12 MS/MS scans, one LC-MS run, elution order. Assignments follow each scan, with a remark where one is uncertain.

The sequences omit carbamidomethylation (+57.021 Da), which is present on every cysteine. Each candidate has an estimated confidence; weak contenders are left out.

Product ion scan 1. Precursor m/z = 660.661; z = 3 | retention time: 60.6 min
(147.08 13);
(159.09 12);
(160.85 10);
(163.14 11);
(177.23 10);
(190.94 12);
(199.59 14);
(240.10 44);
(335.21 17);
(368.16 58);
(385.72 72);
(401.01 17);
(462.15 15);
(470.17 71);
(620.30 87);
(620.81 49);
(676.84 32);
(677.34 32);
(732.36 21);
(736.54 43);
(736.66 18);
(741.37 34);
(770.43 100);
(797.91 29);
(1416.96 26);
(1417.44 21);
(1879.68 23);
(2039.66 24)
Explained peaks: y7 (770.43); y7++ (385.72); y11++ (620.30); y12++ +L (676.84); y14++ +LE (797.91); b6 (741.37); y13-H2O++ (732.36); b2-H2O (240.10); b3-H2O (368.16); internal PCPD (470.17); y12++ M+1 (677.34)
Proposed peptide: EQQLELPCPDPSTPGRR (good)
Elemental formula: C82H134N26O29S
Cleavage: one end was not made by the enzyme

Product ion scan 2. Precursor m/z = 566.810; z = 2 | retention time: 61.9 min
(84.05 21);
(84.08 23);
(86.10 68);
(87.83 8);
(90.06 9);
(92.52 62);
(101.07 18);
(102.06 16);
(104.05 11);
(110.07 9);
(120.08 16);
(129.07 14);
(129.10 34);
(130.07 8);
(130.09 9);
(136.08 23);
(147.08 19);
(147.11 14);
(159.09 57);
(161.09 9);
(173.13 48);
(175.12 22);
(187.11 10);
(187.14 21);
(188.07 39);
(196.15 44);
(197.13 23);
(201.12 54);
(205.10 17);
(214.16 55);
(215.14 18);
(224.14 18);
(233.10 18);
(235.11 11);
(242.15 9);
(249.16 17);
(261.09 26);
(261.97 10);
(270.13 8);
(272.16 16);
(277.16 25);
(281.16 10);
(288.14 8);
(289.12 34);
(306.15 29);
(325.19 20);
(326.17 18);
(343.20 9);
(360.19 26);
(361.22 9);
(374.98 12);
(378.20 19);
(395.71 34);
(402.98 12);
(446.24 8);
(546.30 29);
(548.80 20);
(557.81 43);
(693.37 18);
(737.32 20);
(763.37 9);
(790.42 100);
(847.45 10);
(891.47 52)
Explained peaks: y1 +R (175.12); y3 +SV (361.22); y5 +GQ (546.30); y6 +F (693.37); y7 +P (790.42); y7++ (395.71); y8 +T (891.47); y8++ (446.24); b2 +QI (242.15); b3 +T (343.20); b2-H2O (224.14); b3-H2O (325.19); b3-NH3 (326.17); a1 (101.07); a2 (214.16); p-H2O++ (557.81); Q-NH3 immonium (84.05); L/I immonium (86.10); F immonium (120.08)
Proposed peptide: QITPFGQSVR (firm)
Elemental formula: C50H81N15O15
Cleavage: one end was not made by the enzyme

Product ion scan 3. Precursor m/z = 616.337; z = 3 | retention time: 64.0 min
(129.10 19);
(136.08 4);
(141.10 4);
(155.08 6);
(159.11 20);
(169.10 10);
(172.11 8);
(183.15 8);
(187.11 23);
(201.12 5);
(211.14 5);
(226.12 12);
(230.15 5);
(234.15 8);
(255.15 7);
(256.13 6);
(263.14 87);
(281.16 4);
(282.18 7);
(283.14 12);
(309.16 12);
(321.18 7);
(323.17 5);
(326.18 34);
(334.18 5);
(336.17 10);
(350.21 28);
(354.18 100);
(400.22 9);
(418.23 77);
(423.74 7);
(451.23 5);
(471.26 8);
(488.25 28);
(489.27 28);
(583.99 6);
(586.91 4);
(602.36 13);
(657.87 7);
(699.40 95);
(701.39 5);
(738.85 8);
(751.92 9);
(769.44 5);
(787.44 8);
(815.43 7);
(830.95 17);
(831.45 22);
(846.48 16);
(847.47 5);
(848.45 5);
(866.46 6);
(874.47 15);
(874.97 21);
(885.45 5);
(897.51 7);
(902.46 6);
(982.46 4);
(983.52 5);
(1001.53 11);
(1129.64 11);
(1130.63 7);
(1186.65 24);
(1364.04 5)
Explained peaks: y2 +SK (234.15); y3 +S (321.18); y4 +P (418.23); y5 +A (489.27); y6 +L (602.36); y7 +P (699.40); y7++ (350.21); y8 +F (846.48); y8++ (423.74); y11 +PSV (1129.64); y12 +G (1186.65); y13++ +K (657.87); y15++ +ST (751.92); y16++ +A (787.44); y17++ +S (830.95); y18++ +S (874.47); b2 +VS (187.11); b9 (815.43); b10 +S (902.46); b11 +V (1001.53); y1-H2O (129.10); y4-H2O (400.22); y5-H2O (471.26); b2-H2O (169.10); b3-H2O (256.13); b11-H2O (983.52); a2 (159.11); internal GP (155.08); internal PL-CO (183.15); internal PL (211.14); internal TK (230.15); internal PLA (282.18); internal SVF (334.18); y17++ M+1 (831.45); y18++ M+1 (874.97)
Proposed peptide: VSSASTKGPSVFPLAPSSK (firm)
Elemental formula: C82H135N21O27
Cleavage: one end was not made by the enzyme

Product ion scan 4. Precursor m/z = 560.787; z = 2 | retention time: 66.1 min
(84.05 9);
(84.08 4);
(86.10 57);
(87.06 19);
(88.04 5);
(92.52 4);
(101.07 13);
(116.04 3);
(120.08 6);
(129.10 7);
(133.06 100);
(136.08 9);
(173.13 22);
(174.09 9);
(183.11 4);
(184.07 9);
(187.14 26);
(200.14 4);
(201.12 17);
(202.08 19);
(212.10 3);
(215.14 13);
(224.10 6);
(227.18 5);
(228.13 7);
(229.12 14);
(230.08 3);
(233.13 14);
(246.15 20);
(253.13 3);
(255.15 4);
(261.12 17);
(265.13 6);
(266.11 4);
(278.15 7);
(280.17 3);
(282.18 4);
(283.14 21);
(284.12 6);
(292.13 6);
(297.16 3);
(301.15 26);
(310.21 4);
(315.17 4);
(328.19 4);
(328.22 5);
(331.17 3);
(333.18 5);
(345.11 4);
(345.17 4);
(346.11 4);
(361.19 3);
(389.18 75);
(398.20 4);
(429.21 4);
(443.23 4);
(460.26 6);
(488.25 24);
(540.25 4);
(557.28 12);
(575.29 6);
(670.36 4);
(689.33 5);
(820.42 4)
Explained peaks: y1 +N (133.06); y2 +L (246.15); y3 +S (333.18); y7 (820.42); b2 +NS (202.08); b3 +V (301.15); b4 +P (398.20); b6 +YQ (689.33); y1-NH3 (116.04); y2-H2O (228.13); y2-NH3 (229.12); y3-H2O (315.17); b2-H2O (184.07); b3-H2O (283.14); b3-NH3 (284.12); a1 (87.06); a2 (174.09); internal SL-CO (173.13); internal SL-H2O (183.11); internal SL (201.12); internal PY-CO (233.13); internal PY (261.12); internal YQ (292.13); internal PYQ (389.18); internal VPYQ (488.25); internal PYQVS (575.29); Q-NH3 immonium (84.05); L/I immonium (86.10); Q immonium (101.07); Y immonium (136.08)
Proposed peptide: NSVPYQVSLN (firm)
Elemental formula: C49H77N13O17
Cleavage: one end was not made by the enzyme

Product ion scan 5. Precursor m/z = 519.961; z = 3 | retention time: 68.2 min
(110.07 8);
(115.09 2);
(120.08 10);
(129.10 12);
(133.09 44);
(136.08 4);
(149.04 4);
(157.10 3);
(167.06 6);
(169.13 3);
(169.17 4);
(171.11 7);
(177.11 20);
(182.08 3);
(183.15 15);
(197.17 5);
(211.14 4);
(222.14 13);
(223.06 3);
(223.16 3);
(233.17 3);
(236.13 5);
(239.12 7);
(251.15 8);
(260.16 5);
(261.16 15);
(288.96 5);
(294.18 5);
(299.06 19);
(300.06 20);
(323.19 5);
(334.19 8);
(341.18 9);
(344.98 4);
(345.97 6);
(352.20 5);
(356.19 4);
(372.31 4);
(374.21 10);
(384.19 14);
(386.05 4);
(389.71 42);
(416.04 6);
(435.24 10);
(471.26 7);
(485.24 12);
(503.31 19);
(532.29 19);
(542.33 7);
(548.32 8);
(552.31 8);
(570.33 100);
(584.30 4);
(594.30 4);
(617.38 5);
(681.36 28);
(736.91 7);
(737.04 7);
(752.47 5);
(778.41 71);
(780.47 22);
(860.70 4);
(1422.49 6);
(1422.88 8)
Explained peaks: y3 +HLD (384.19); y4 +T (485.24); y6 +PV (681.36); y6++ (341.18); y7 +P (778.41); y7++ (389.71); b4 (374.21); b5 +P (471.26); b5++ (236.13); b6 +V (570.33); b7++ +P (334.19); b8 +L (780.47); b4-H2O (356.19); b6-H2O (552.31); a6 (542.33); a8 (752.47); internal PL-CO (183.15); internal PL (211.14); internal HL-CO (223.16); internal TH (239.12); internal HL (251.15); internal PVP (294.18); internal THL (352.20); internal PVTH (435.24); internal PPVTH (532.29); H immonium (110.07)
Proposed peptide: KASSPVPLPPVTHLD (firm)
Elemental formula: C71H116N18O21
Cleavage: one end was not made by the enzyme

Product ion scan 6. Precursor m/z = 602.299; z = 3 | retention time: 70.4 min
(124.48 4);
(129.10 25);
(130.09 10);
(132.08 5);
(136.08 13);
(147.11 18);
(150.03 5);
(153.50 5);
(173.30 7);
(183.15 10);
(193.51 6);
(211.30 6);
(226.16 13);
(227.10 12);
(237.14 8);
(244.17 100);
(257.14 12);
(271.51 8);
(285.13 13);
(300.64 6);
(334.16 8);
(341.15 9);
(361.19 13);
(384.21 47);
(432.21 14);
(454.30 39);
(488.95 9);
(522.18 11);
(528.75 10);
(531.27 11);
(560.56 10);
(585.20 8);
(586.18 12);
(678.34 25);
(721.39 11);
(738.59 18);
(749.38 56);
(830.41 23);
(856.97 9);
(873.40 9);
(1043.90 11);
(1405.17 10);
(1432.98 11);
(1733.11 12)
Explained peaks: y1 +K (147.11); y2 +P (244.17); y4 +PI (454.30); y7 +NM[Oxidation]D (830.41); y9++ +PE (528.75); b3 +FVH (384.21); b4 +F (531.27); b5 +F (678.34); b6 +A (749.38); y1-H2O (129.10); y1-NH3 (130.09); y2-H2O (226.16); internal PE (227.10); internal VH (237.14); internal HF-CO (257.14); internal HF (285.13); internal PEN (341.15); internal HFF (432.21)
Proposed peptide: FVHFFAPENM[Oxidation]DPIPK (firm)
Elemental formula: C86H121N19O22S
Cleavage: one end was not made by the enzyme

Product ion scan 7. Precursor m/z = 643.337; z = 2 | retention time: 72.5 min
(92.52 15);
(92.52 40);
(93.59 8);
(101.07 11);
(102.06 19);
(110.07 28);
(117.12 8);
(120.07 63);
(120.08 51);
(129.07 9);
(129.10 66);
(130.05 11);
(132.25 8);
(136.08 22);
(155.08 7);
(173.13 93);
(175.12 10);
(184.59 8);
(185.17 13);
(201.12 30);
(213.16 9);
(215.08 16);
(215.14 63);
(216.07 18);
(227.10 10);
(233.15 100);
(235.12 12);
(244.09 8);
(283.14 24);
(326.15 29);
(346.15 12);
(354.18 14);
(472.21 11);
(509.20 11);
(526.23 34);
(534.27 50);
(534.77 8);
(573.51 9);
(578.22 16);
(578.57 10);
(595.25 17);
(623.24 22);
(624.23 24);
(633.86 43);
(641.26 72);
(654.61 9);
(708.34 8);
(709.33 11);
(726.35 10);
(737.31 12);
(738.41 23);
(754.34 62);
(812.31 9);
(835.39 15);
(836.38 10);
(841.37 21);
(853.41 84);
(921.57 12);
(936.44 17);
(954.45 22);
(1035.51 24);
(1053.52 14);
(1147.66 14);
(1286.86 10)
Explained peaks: y1 +T (120.07); y2 +L (233.15); b2 +SL (201.12); b7 (726.35); b8 +D (841.37); b9 +L (954.45); b10 +V (1053.52); y1-H2O (102.06); y2-H2O (215.14); b7-H2O (708.34); b9-H2O (936.44); b10-H2O (1035.51); a2 (173.13); internal PGQ (283.14); internal NEDL (472.21); internal PGQNE (526.23); internal PGQNED (641.26); Q immonium (101.07)
Proposed peptide: SLPGQNEDLVLT (firm)
Elemental formula: C55H92N14O21
Cleavage: one end was not made by the enzyme

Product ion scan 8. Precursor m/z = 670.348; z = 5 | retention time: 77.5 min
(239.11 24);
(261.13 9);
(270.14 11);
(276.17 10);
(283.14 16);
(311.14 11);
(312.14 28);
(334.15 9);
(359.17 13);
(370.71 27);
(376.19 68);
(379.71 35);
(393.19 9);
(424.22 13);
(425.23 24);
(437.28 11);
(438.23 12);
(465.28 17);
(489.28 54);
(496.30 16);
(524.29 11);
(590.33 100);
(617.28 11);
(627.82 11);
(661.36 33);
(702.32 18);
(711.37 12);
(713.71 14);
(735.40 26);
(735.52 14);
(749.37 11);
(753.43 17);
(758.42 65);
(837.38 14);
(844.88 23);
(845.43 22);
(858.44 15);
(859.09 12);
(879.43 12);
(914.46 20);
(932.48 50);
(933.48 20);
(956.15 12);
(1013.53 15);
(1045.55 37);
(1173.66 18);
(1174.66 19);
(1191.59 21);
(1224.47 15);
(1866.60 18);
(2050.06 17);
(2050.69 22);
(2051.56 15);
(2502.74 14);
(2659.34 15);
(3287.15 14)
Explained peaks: y3 +NSR (376.19); y4 +L (489.28); y5 +T (590.33); y6 +A (661.36); y7 +P (758.42); y7++ (379.71); y9 +SS (932.48); y10 +L (1045.55); y11 +K (1173.66); y18++ (1013.53); y19+++ +L (713.71); b4 (465.28); b15++ (844.88); y3-NH3 (359.17); y7-H2O++ (370.71); y9-H2O (914.46); b11-H2O (1191.59); internal TH (239.11); internal IM[Oxidation] (261.13); internal PAT (270.14); y11 M+1 (1174.66)
Proposed peptide: IITHPNFNGNTLDNDIM[Oxidation]LIKLSSPATLNSR + a sodium ion in place of a proton (+21.982 Da) (site open) (tentative)

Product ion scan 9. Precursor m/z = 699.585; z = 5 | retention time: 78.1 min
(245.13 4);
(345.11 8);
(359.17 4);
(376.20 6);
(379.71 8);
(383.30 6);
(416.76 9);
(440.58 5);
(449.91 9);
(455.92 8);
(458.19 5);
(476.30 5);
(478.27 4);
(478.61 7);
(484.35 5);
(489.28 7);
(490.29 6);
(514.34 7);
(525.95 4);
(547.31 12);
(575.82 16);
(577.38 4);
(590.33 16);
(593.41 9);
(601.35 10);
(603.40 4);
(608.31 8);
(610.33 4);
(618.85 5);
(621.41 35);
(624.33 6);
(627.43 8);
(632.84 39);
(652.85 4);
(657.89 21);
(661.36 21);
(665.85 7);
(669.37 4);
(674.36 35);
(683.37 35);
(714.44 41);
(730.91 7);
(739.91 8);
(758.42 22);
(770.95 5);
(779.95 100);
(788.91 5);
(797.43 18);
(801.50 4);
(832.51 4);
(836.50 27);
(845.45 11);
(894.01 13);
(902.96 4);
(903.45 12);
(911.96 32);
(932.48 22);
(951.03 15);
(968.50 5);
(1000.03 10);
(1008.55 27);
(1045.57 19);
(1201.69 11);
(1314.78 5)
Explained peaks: no assignments
Proposed peptide: not identified

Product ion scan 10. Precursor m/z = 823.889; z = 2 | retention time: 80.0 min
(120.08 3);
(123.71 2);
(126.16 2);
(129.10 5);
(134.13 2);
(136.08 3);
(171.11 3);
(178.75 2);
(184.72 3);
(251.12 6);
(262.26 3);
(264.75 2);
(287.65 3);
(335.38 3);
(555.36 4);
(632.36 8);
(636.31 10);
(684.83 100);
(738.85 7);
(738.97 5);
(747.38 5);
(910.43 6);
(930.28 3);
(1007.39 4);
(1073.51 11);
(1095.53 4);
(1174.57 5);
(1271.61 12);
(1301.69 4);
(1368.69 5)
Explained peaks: y5 (632.36); y6 +D (747.38); y8 +YY (1073.51); y9 +T (1174.57); y10 +P (1271.61); y10++ (636.31); y11++ +P (684.83); a2 (251.12); F immonium (120.08); Y immonium (136.08)
Proposed peptide: FMPPTYYDAWSLR (firm)
Elemental formula: C79H107N17O20S
Cleavage: one end was not made by the enzyme

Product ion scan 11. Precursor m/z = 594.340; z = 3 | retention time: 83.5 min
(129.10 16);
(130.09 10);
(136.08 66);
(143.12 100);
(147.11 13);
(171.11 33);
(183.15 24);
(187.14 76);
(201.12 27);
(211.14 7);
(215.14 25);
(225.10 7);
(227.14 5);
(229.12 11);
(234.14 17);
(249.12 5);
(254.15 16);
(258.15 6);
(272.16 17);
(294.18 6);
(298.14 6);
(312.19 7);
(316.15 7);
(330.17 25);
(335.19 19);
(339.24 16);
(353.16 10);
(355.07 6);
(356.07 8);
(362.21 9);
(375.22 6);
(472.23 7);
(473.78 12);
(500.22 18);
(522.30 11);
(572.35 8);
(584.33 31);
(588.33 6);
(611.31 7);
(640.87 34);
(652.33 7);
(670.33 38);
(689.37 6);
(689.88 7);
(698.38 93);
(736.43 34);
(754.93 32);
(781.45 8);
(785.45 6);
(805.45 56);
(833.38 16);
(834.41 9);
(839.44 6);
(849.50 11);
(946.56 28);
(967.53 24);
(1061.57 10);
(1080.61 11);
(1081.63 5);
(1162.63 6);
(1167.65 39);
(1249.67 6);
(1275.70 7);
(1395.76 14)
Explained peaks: y9 (1080.61); y10 +S (1167.65); y10++ (584.33); y12 +LD (1395.76); y12++ (698.38); y13++ +L (754.93); b2 +TV (201.12); b3 +A (272.16); y12-H2O++ (689.37); y12-NH3++ (689.88); b3-H2O (254.15); p-NH3+++ (588.33); internal LDS-H2O (298.14); internal LDS (316.15)
Proposed peptide: TVALLDSAEKLHVIDR at M+1 (tentative)

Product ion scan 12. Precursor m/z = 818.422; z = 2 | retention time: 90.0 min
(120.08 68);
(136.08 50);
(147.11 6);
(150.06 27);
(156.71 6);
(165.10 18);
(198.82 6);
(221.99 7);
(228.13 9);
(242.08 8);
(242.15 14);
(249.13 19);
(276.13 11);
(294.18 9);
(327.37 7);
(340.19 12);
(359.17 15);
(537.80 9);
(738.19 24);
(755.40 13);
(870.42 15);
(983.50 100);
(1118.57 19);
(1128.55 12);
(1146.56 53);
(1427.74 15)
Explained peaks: y1 +M (150.06); y2 +V (249.13); b3 +IPE (340.19); b7 (755.40); b9 +LD (983.50); b10 +Y (1146.56); y3-H2O (359.17); b10-H2O (1128.55); a10 (1118.57); internal QV (228.13); internal IQ (242.15); Y immonium (136.08)
Proposed peptide: IPELSQSLDYIQVM (good)
Elemental formula: C73H118N16O24S
Cleavage: one end was not made by the enzyme

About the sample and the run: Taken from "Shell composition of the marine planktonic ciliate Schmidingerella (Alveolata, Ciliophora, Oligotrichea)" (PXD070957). The sample: organism: Schmidingerella; strain: SPMC 176; material: shells; medium: artificial seawater with f/2 medium, fed Heterocapsa triquetra and Isochrysis galbana; extract: proteinase K then trypsin digest. The sample was digested using trypsin. Spectra from Q Exactive, fragmentation method HCD.